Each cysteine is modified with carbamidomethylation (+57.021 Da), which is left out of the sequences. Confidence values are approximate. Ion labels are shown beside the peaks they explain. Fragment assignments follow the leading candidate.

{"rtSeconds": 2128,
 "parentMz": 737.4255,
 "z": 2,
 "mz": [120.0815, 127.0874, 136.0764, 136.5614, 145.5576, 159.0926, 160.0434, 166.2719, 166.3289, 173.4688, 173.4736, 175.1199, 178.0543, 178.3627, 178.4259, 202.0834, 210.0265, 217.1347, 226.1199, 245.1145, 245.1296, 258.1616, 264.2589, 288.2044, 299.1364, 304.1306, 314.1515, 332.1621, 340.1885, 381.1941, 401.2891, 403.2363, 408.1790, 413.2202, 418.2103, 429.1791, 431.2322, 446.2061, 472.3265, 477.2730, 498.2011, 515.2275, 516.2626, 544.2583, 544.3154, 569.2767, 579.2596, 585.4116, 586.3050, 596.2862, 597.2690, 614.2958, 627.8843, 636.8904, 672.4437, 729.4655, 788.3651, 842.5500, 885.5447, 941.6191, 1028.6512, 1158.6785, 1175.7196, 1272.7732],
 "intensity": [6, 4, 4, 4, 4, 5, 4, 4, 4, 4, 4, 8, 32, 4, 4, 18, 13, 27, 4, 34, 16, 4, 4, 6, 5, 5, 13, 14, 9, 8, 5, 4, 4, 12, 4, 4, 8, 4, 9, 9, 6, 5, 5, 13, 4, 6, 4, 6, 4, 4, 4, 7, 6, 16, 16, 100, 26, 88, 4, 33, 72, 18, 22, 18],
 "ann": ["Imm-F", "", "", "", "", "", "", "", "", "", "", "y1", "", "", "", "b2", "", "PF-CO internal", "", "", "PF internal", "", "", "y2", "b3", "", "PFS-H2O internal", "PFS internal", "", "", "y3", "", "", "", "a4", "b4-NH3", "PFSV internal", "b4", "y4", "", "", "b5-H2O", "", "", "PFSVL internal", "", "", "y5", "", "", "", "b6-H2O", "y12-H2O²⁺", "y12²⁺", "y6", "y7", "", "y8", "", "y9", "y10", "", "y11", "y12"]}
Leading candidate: SNPFSVLGSIAILR
Match confidence: 99%
Modifications: none
Chemical formula: C67H112N18O19
Calculated mass: 1472.8351 Da
Mass error: +0.9 ppm
Share of listed intensity explained: 66%
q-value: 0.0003
Neutral mass: 1472.836 Da
Order not fixed by the main ion series: S1-N2

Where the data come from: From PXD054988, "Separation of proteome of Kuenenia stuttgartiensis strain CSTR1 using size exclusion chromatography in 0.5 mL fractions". Sample organism: Candidatus Kuenenia stuttgartensis. Sample conditions: run type: fraction series; strain: CSTR1; material: cell extract; extract: size exclusion fraction F3 (0.5 mL); fraction: F3. The protease here was trypsin. Fragmentation by HCD; spectra measured on Orbitrap Fusion.